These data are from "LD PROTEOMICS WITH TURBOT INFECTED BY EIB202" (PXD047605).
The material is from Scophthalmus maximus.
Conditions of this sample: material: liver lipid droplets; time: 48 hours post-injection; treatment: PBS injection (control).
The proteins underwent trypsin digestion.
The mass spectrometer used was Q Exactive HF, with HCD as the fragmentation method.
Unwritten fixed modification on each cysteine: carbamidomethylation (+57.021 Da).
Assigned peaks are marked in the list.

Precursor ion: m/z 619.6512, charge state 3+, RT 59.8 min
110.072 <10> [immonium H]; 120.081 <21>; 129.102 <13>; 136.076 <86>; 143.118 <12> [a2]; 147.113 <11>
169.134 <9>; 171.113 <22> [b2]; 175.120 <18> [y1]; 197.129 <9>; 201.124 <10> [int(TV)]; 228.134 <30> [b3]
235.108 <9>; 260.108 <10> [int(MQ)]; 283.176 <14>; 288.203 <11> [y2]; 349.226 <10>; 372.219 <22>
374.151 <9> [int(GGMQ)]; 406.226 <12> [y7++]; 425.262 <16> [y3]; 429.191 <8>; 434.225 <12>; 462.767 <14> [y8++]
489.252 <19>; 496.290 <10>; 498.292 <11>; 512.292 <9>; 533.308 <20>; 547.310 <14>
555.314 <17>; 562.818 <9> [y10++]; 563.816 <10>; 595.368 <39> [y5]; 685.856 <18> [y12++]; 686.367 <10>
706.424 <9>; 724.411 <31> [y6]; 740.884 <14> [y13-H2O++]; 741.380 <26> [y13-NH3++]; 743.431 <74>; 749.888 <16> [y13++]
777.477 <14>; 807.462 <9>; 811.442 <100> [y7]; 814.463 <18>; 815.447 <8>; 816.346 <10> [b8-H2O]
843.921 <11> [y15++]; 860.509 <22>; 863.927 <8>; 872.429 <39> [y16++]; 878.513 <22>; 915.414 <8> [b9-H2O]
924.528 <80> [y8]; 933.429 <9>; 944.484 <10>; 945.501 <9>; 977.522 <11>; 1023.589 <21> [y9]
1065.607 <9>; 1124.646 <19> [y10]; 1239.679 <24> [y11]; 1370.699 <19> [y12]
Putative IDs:
* IGGMQMDTVLSEGLHLR | 99%
Monoisotopic mass: 1855.9284 Da | Backbone bonds with an ion: 15 of 16 | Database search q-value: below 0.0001 | Order not shown by the fragments: G13-L14